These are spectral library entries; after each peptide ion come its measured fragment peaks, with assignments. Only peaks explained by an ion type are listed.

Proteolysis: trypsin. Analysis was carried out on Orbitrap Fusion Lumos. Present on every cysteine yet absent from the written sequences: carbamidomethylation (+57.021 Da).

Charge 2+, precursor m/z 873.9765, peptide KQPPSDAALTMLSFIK
101.071   0.02 immonium Q
104.053   0.02 immonium M
120.081   0.10 immonium F
129.102   0.21 y1-H2O
130.086   0.03 y1-NH3
147.113   0.07 y1
157.097   0.01 PS-CO internal
185.091   0.01 PS internal
195.113   0.01 PP internal
239.150   0.11 b2-H2O
240.133   0.08 b2-NH3
242.186   0.01 y2-H2O
257.160   0.05 b2
260.197   0.05 y2
282.110   0.01 PSD-H2O internal
300.120   0.02 PSD internal
371.156   0.02 PSDA internal
397.169   0.06 PPSD internal
407.266   0.03 y3
442.191   0.02 PSDAA internal
468.209   0.02 PPSDA internal
494.298   0.05 y4
539.245   0.04 PPSDAA internal
555.279   0.02 PSDAAL internal
607.380   0.02 y5
736.899   0.02 y14-H2O++
737.389   0.02 y14-NH3++
738.420   0.03 y6
839.469   0.07 y7
952.548   0.07 y8
1023.593   0.05 y9
1094.628   0.04 y10
1209.658   0.04 y11
1296.683   0.07 y12
1393.736   0.19 y13
1490.790   1.00 y14
Certainty: very strong, 99%

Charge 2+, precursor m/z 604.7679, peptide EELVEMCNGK
102.054   0.07 a1
129.102   0.09 y1-H2O
133.042   0.05 immonium C(cam)
185.164   0.12 LV-CO internal
201.123   0.04 VE-CO internal
204.134   0.10 y2
213.159   0.04 LV internal
215.139   0.03 EL-CO internal
229.118   0.05 VE internal
231.097   0.29 a2
241.082   0.20 b2-H2O
243.135   0.02 EL internal
259.092   0.53 b2
275.079   0.04 CN internal
292.079   0.04 MC internal
301.150   0.06 y3-NH3
318.176   0.20 y3
342.202   0.03 ELV internal
354.165   0.24 b3-H2O
372.175   0.13 b3
421.121   0.04 EMC internal
453.229   0.07 b4-H2O
461.182   0.09 y4-NH3
473.243   0.02 LVEM internal
478.206   0.29 y4
592.216   0.05 y5-NH3
609.247   0.46 y5
720.279   0.17 y6-H2O
721.267   0.10 y6-NH3
738.290   1.00 y6
819.343   0.02 y7-H2O
820.328   0.04 y7-NH3
837.357   0.50 y7
950.444   0.24 y8
Certainty: very strong, 99%